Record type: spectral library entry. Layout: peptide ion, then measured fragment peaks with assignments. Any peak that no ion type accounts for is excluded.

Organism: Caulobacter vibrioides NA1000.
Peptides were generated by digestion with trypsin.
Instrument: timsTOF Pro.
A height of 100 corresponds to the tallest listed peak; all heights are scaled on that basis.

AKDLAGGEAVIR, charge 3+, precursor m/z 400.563
241.141 4 b5-H2O++
242.147 5 int(LAG)
288.202 18 y2+
315.165 5 b3+
370.241 6 y3-NH3+
387.273 43 y3+
428.250 4 b4+
458.307 100 y4+
491.766 4 y10-H2O++
556.302 7 b6+
569.347 4 y5-H2O+
587.354 7 y5+
613.334 13 b7+
626.362 9 y6-H2O+
644.372 5 y6+
701.391 28 y7+
742.380 7 b8+
1000.538 4 y10+
How sure: 99%

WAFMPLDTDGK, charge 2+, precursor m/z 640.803
258.125 18 b2+
326.172 3 int(PLD)
373.191 3 y7++
405.193 37 b3+
420.205 4 y4+
535.239 14 y5+
631.809 3 parent-H2O++
728.363 3 b6-H2O+
745.375 100 y7+
876.407 18 y8+
1023.484 57 y9+
1094.517 17 y10+
1280.604 17 parent+
How sure: 99%

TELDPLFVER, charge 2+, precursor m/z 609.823
231.093 15 b2+
304.162 20 y2+
344.184 9 b3+
380.725 26 y6++
550.296 11 y4+
760.436 100 y6+
816.418 10 b7+
875.460 27 y7+
988.548 23 y8+
1117.570 11 y9+
How sure: 99%

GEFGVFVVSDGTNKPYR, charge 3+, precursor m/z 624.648
363.168 3 a4+
391.160 6 b4+
403.236 6 int(GVFV)
435.232 7 y3+
451.233 6 int(FGVF)
490.228 6 b5+
560.271 2 y10-NH3++
568.790 31 y10++
609.308 7 y11-H2O++
618.640 2 parent-H2O+++
637.304 4 b6+
683.344 2 y12-NH3++
778.417 3 y6+
835.445 6 b8+
1037.500 27 b10+
1136.568 16 y10+
1235.639 47 y11+
1382.711 100 y12+
1481.782 15 y13+
1538.800 44 y14+
1685.865 37 y15+
How sure: 99%